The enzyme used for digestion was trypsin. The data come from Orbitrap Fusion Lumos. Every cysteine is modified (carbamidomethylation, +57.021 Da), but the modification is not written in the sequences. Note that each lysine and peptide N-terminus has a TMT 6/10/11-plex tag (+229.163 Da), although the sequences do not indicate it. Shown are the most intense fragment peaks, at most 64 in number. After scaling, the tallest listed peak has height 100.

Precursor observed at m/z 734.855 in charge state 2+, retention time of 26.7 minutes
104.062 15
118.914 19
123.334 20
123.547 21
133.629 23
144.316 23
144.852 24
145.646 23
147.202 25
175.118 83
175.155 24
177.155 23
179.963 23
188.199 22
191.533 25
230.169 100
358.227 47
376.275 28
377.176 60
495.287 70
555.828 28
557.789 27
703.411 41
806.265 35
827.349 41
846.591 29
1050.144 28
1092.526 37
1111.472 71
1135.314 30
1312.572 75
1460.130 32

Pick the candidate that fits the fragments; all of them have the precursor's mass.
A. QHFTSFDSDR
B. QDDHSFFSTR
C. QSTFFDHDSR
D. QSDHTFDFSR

It is A, QHFTSFDSDR. Matches among the b and y ions: 7 for A, 3 for B, 5 for C and 3 for D.

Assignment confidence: 0.99
Labelled peaks: whole tag at 230.169; y1 at 175.118; y9 at 1111.472; b2 at 495.287; y3 at 377.176; b1 at 358.227; y7 at 827.349; b7 at 1092.526